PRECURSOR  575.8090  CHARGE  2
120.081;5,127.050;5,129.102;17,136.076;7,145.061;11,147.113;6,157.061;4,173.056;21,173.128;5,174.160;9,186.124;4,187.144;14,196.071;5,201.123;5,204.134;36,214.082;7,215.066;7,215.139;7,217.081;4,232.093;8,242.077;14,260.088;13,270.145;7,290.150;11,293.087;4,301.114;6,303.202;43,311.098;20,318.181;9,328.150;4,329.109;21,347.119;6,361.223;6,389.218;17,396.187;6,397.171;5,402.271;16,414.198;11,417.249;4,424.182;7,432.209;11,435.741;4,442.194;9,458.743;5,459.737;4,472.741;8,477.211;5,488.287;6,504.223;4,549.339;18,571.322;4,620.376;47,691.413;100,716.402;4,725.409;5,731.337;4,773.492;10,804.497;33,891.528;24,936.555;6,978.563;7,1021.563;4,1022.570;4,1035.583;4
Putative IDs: {"N(+0.98)GSSLAAFVVGK": "99%"}
PTMs: deamidation on N1
Formula: C51H83N13O17
Precursor mass error: +0.4 ppm
Bonds covered: 11 of 11
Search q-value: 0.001
Protein: Metalloaminopeptidase (LAP41, A0A1D8PJE0)
Species: Candida albicans
Order not fixed by the main ion series: none
What each peak is: imm. F (120.081), y1-H2O (129.102), a2 (145.061), y1 (147.113), b2 (173.056), internal-SL-CO (173.128), y2-H2O (186.124), internal-SL (201.123), y2 (204.134), a3 (232.093), b3-H2O (242.077), b3 (260.088), internal-AAF (290.150), y3 (303.202), internal-AFV (318.181), b4-H2O (329.109), b4 (347.119), internal-AAFV (389.218), y4 (402.271), internal-AFVV (417.249), b5-H2O (442.194), y5 (549.339), y6 (620.376), y7 (691.413), b8-H2O (731.337), y8 (804.497), y9 (891.528), y10 (978.563), y11 (1035.583)

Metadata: This sample is of Candida albicans origin. Conditions of this sample: strain: SC5314; material: biofilm-derived extracellular vesicles; medium: RPMI 1640 with HEPES; time: 48 h biofilm growth. The proteins were cleaved with trypsin. The spectra were recorded on Q Exactive HF.